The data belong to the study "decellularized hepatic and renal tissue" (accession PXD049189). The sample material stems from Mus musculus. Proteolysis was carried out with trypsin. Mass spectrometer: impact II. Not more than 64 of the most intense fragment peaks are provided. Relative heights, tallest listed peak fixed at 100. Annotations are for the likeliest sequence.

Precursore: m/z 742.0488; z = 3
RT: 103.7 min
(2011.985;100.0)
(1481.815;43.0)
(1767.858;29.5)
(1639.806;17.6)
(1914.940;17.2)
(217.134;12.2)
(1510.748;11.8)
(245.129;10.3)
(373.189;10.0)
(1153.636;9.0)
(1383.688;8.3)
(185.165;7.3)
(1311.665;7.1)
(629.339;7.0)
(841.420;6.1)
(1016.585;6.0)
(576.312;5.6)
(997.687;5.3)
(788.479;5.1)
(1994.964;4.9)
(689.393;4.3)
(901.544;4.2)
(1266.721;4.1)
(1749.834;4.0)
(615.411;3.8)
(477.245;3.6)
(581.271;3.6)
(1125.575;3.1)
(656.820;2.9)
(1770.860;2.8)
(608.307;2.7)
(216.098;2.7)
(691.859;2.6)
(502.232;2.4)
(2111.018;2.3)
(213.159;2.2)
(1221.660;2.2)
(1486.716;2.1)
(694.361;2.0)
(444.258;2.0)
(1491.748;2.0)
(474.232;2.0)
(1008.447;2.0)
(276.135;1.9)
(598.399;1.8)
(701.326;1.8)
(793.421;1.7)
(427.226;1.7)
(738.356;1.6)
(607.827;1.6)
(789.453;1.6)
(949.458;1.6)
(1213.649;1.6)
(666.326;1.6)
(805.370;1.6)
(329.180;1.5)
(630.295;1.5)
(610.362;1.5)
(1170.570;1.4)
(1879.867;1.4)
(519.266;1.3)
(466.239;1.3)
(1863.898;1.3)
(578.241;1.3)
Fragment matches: 444.258 [y(4)], 629.339 [y(6)], 841.420 [y(8)], 1125.575 [y(10)], 1311.665 [y(11)], 691.859 [y(12)++], 1510.748 [y(13)], 1639.806 [y(14)], 1767.858 [y(15)], 1914.940 [y(16)], 2011.985 [y(17)], 2111.018 [y(18)], 213.159 [b(2)], 427.226 [y(4)-NH3], 1749.834 [y(15)-H2O], 949.458 [y(16)-NH3++], 1994.964 [y(17)-NH3], 185.165 [a(2)], 217.134 [PF-CO internal], 245.129 [PF internal], 276.135 [FQ internal], 373.189 [PFQ internal], 502.232 [PFQE internal], 630.295 [PFQEQ internal], 701.326 [PFQEQA internal]
Possible peptides:
1. IVPFQEQAWQRPDGQPATR [confident]
Modifications: none; Precursor mass error: +2.7 ppm; Bonds covered: 12 of 18; Source protein: Basement membrane-specific heparan sulfate proteoglycan core protein (Hspg2, Q05793); Location: 1056-1074; Species: Mus musculus; Neutral mass: 2223.125 Da; Cleavage: one end was not made by the enzyme; Order not shown by the fragments: Q10-R11, P12-D13, G14-Q15, P16-R19